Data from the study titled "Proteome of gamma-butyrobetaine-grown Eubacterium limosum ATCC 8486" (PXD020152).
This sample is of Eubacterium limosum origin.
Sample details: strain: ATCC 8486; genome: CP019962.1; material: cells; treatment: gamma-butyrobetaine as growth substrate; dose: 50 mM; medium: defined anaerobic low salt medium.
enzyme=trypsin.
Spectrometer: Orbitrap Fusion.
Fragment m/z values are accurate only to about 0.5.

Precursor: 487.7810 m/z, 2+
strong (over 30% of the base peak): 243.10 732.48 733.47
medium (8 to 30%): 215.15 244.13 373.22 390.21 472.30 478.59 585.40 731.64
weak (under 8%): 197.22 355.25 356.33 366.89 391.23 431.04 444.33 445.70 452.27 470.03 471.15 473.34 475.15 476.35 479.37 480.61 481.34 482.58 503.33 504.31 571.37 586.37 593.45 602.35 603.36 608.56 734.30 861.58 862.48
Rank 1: IEFIVEPK [near certain]
Molecular formula: C47H75N9O13
Calculated monoisotopic mass: 973.5484 Da
Mass error: -1.0 ppm
Share of listed intensity explained: 82%
Cleavages seen: 5 of 7
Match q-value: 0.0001
Precursor neutral mass: 973.547 Da
Peak identities: 215.15 (a2) | 243.10 (b2) | 355.25 (y3-H2O) | 356.33 (y3-H2O isotope) | 366.89 (y6++) | 373.22 (y3) | 390.21 (b3) | 391.23 (b3 isotope) | 472.30 (y4) | 473.34 (y4 isotope) | 478.59 (precursor-H2O++) | 503.33 (b4) | 504.31 (b4 isotope) | 585.40 (y5) | 586.37 (y5 isotope) | 602.35 (b5) | 732.48 (y6) | 733.47 (y6 isotope) | 861.58 (y7) | 862.48 (y7 isotope)